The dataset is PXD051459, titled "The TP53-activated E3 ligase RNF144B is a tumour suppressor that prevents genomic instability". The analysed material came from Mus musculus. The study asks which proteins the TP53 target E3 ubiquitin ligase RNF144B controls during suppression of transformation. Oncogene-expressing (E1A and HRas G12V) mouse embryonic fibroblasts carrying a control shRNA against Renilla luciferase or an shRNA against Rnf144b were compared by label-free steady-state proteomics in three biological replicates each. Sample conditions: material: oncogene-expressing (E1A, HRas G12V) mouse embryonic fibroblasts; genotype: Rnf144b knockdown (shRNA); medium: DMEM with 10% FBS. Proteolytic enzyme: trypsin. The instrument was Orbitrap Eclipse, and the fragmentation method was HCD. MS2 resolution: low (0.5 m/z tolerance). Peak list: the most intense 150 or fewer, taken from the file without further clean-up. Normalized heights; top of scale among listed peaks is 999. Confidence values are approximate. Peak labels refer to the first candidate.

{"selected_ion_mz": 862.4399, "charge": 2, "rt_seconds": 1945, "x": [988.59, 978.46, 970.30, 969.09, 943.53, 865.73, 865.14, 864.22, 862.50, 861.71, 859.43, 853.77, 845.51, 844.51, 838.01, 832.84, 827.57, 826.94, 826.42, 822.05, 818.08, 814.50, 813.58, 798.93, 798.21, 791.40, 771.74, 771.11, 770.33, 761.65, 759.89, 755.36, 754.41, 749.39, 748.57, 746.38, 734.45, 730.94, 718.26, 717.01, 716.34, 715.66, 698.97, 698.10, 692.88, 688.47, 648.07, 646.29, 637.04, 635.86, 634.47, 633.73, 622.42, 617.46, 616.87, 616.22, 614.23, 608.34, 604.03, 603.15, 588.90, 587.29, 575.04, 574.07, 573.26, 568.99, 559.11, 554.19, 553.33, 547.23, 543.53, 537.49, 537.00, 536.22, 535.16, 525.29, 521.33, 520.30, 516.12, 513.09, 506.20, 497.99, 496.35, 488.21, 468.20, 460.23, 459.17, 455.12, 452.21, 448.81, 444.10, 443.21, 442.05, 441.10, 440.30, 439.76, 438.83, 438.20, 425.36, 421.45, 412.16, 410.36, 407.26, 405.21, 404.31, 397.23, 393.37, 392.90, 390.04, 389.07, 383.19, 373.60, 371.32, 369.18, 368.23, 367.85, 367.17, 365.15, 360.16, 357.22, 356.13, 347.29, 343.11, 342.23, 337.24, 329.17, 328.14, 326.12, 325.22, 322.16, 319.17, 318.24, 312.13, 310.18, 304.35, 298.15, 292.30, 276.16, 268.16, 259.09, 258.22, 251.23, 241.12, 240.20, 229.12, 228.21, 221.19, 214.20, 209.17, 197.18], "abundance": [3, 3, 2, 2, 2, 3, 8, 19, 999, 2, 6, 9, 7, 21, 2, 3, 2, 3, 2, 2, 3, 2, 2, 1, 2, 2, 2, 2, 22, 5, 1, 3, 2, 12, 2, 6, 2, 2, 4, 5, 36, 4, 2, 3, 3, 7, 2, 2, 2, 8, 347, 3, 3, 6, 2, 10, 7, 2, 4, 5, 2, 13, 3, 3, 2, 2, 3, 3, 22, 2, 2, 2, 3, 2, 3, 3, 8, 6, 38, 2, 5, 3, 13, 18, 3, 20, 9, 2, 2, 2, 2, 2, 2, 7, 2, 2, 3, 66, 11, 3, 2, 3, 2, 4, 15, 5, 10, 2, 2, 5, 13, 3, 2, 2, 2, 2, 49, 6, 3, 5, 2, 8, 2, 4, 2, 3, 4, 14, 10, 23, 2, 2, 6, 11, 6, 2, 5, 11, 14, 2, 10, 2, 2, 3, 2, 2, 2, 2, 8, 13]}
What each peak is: 322.16 -> b3+ | 393.37 -> b4+ | 459.17 -> y4+ | 521.33 -> b5+ | 770.33 -> y14++
What it could be:
1) ALHAQSQELESAVGQR (prob. 90%)
Elemental formula: C71H118N24O26; Theoretical neutral mass: 1722.8649 Da; Mass error: +0.2 ppm; Explained intensity: 3%; Bonds covered: 5 of 15; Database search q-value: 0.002; Protein: HAUS augmin-like complex subunit 5 (Haus5, Q9D786); Location: 357-372; Species: Mus musculus; Order taken from the database: A1-L2, S6-A12, V13-R16